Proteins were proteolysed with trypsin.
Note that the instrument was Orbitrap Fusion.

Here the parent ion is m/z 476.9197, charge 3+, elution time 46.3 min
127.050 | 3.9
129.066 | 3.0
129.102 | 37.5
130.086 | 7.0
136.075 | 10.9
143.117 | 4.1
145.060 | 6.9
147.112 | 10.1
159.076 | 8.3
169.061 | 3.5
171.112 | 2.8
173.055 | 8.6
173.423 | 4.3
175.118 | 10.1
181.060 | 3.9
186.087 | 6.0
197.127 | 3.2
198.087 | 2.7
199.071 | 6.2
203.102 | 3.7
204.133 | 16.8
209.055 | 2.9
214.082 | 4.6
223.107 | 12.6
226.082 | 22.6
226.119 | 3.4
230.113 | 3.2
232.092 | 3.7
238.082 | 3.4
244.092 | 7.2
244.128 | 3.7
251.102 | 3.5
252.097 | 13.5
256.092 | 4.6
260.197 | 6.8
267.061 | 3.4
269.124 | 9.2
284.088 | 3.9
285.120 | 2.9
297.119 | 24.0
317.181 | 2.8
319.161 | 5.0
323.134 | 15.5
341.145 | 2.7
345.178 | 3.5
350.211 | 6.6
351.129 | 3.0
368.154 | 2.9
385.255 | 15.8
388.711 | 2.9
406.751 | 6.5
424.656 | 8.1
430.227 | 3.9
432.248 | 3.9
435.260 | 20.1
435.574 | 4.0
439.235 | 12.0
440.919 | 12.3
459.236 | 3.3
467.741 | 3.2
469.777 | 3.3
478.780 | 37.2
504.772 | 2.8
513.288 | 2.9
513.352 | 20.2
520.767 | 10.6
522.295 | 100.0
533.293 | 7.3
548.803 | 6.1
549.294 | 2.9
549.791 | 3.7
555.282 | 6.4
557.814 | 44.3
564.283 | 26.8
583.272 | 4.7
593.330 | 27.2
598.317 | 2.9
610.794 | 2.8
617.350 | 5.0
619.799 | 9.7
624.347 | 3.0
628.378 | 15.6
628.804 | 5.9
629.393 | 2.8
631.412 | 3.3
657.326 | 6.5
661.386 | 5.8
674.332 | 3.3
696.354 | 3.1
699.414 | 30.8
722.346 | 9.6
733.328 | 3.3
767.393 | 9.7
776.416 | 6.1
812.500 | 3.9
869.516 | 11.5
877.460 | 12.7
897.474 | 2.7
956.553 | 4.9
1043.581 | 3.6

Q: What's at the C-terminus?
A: Arginine, written R.

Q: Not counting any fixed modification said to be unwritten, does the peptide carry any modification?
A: No modifications to list.

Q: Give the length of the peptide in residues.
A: 14 residues long.

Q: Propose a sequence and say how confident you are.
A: {"ENAASSGLADKPIR": "99%"}

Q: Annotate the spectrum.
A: int(SG-H2O) at 127.050; int(GL-CO) at 143.117; int(SG) at 145.060; int(AS) at 159.076; int(GL) at 171.112; y1 at 175.118; int(NA) at 186.087; int(SSG-H2O) at 214.082; b2-H2O at 226.082; int(AAS) at 230.113; int(SSG) at 232.092; b2 at 244.092; int(DK) at 244.128; b3-H2O at 297.119; int(SSGL) at 345.178; y6++ at 350.211; b4-H2O at 368.154; y3 at 385.255; y7++ at 406.751; y8++ at 435.260; y9-H2O++ at 469.777; y9++ at 478.780; y10-H2O++ at 513.288; y4 at 513.352; y10++ at 522.295; y11-H2O++ at 548.803; y11-NH3++ at 549.294; y11-NH3++ M+1 at 549.791; y11++ at 557.814; y12++ at 593.330; y5 at 628.378; y6 at 699.414; y7 at 812.500; y8 at 869.516; y9 at 956.553; y10 at 1043.581

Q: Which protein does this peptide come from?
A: S-adenosylmethionine-dependent methyltransferase domain-containing protein (CLOSTASPAR_00993, C0CVJ0, [Clostridium] asparagiforme), residues 160 to 173.

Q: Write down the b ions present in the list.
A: b2.

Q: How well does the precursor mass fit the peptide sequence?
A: The computed m/z is 476.9196; the error is therefore +0.3 ppm.

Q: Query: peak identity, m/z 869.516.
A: Peak at m/z 869.516, assigned y8: the last 8 residues (GLADKPIR), charge 1+.